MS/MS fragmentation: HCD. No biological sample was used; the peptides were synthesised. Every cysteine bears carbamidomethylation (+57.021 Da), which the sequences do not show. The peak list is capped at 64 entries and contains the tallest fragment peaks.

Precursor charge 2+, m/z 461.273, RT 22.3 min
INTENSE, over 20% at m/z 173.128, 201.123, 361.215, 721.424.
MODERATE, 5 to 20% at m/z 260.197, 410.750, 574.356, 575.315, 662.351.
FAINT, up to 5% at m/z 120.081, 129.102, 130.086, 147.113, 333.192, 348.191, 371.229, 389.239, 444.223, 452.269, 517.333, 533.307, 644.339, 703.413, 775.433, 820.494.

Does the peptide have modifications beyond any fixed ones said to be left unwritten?
Nope.

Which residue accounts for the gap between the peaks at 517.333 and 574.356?
Gap: 57.023 | Match: glycine (G) | Residue mass: 57.021

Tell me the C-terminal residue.
K, lysine.

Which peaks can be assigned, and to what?
- immonium F, 120.081
- y1-H2O, 129.102
- y1-NH3, 130.086
- y1, 147.113
- a2, 173.128
- b2, 201.123
- y2, 260.197
- internal FGK, 333.192
- b3, 348.191
- y6++, 361.215
- y3-H2O, 371.229
- y3, 389.239
- y7++, 410.750
- parent-H2O++, 452.269
- y4, 517.333
- b5, 533.307
- y5, 574.356
- b6-H2O, 644.339
- b6, 662.351
- y6-H2O, 703.413
- y6, 721.424
- b7, 775.433
- y7, 820.494

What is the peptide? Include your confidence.
1) TVFGKELK (confident)

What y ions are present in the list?
y1, y2, y3, y4, y5, y6 and y7.

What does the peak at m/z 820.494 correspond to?
mz=820.494; ion=y7; description=the last 7 residues (VFGKELK), charge 1+

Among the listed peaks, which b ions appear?
b2, b3, b5, b6 and b7.